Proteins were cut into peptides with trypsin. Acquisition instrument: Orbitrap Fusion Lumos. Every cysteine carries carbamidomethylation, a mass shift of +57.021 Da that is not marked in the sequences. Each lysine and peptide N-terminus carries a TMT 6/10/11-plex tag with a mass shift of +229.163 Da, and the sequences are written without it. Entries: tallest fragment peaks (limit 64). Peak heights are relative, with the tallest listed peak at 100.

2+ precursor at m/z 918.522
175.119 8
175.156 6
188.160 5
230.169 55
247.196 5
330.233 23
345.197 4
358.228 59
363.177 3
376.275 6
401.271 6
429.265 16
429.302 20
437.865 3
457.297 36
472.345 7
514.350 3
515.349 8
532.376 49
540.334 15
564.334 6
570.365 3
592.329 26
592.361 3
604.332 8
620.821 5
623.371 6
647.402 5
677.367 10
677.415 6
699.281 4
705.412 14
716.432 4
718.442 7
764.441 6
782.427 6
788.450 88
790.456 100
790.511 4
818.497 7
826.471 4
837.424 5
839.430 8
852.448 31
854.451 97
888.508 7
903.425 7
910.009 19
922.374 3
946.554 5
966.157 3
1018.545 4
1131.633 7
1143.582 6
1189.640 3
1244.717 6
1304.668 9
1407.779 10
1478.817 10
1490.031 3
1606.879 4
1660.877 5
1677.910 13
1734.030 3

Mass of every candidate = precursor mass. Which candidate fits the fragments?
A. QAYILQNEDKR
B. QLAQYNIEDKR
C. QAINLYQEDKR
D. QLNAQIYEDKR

Option A: QAYILQNEDKR. Matched b and y ions by option: 16 for A, 7 for B, 9 for C and 7 for D.

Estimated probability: 99%
Fragment matches:
m/z 175.12: y1
m/z 532.38: y2
m/z 647.40: y3
m/z 1018.55: y6
m/z 1131.63: y7
m/z 1244.72: y8
m/z 1407.78: y9
m/z 1478.82: y10
m/z 358.23: b1
m/z 429.27: b2
m/z 592.33: b3
m/z 705.41: b4
m/z 818.50: b5
m/z 946.55: b6
m/z 1189.64: b8
m/z 1304.67: b9
m/z 515.35: y2-NH3
m/z 330.23: a1
m/z 401.27: a2
m/z 564.33: a3
m/z 677.42: a4
m/z 910.01: parent-NH3²⁺
m/z 230.17: whole tag